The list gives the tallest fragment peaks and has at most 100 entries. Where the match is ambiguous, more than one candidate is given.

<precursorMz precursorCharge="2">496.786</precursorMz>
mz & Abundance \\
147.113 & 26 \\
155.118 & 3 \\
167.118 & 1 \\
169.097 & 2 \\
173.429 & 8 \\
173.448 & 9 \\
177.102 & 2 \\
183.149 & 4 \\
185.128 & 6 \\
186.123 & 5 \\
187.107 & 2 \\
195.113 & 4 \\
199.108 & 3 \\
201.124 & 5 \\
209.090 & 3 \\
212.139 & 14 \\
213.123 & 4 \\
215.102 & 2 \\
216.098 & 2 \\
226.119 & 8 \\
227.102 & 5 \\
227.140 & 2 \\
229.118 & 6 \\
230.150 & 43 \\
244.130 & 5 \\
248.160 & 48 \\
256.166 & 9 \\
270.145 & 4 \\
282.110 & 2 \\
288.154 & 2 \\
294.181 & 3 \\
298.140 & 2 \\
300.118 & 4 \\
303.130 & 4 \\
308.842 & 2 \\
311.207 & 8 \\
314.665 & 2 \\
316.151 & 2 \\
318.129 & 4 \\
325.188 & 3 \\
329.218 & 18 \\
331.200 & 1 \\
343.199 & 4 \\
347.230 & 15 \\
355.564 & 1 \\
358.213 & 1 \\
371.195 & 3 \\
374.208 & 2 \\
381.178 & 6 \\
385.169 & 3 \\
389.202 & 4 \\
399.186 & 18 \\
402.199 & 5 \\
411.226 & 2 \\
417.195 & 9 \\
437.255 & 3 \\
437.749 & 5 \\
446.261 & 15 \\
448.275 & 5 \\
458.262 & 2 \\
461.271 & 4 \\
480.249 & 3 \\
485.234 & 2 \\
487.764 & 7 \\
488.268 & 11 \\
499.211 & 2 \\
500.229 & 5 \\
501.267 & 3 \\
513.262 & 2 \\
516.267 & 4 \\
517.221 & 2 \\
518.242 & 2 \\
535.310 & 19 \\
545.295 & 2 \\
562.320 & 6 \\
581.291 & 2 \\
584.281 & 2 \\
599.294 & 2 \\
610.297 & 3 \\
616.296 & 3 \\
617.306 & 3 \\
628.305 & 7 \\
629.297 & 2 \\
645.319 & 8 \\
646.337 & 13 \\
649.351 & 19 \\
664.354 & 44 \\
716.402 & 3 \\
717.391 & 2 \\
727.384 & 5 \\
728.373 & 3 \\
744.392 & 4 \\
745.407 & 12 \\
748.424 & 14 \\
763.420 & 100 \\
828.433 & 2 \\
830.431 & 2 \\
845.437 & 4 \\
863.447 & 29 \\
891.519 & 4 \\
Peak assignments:
- y1 +K, 147.113
- y2 +T, 248.160
- y3 +V, 347.230
- y4 +T, 448.275
- y5 +S, 535.310
- y6 +E, 664.354
- y7 +V, 763.420
- y8 +K, 891.519
- y8++, 446.261
- b2 +TK, 230.150
- b3 +V, 329.218
- b4 +E, 458.262
- b5 +S, 545.295
- b6 +T, 646.337
- b7 +V, 745.407
- y8-H2O++, 437.255
- y8-NH3++, 437.749
- b2-H2O, 212.139
- b2-NH3, 213.123
- b3-H2O, 311.207
- b6-H2O++, 314.665
- b7-NH3, 728.373
- b8-H2O, 828.433
- p-NH3++, 488.268
- int(TV), 201.124
- int(VE), 229.118
- int(STV-H2O), 270.145
- int(STV), 288.154
- int(VES-H2O), 298.140
- int(EST-H2O), 300.118
- int(VES), 316.151
- int(EST), 318.129
- int(STVT), 389.202
- int(VEST), 417.195
Shortlist:
* TKVESTVTK: very high
Theoretical neutral mass: 991.5550 Da; Bond coverage: 8 of 8; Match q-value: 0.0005; From protein: PTS system, glucose-specific IIBC component (ptsG-BC, Q183A0); Position in protein: 504-512; Species: Clostridioides difficile; Order not shown by the fragments: none
Probably mixed in: KDVSTNVTK, charge 2, m/z 496.27; its peaks: b2 244.130, b3 343.199, y4 461.271, y5 562.320, b6 645.319, y6 649.351, b7 744.392, y7 748.424, b8 845.437, y8 863.447

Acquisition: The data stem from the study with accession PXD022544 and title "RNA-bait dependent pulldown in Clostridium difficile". Sampled organism(s): Clostridioides difficile 630. enzyme=trypsin. Measured on Orbitrap Fusion (HCD).